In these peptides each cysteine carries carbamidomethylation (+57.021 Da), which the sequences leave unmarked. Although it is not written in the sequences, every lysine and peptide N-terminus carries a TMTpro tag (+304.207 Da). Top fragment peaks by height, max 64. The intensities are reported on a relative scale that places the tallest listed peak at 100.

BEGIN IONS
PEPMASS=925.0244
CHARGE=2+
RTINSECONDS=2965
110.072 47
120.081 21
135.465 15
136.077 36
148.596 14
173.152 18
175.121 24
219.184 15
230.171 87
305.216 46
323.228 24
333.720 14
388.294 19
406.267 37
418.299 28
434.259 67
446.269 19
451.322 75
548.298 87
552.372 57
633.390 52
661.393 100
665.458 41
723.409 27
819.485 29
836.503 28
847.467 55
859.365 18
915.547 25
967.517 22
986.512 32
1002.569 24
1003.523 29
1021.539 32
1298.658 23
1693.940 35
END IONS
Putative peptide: ENLWSSYLTK
Chance of being right: 99%
Mods: only the fixed ones
Molecular formula: C73[13C]14H135N15[15N]4O24
Monoisotopic mass: 1848.0278 Da
Matched intensity: 58%
Precursor neutral mass: 1848.034 Da
Residues whose order the peaks leave open: none
Peaks accounted for:
Y immonium 136.08
whole tag 305.22
a1 406.27
b1 434.26
y1 451.32
b2 548.30
y2 552.37
a3 633.39
b3 661.39
y3 665.46
b4 847.47
y5 915.55
y6 1002.57
b6-H2O 1003.52
b6 1021.54

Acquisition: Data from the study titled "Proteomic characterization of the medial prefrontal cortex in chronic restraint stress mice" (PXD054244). In terms of species, the sample is from Mus musculus. Sample details: material: medial prefrontal cortex. Protease: trypsin. Which instrument? Orbitrap Fusion Lumos.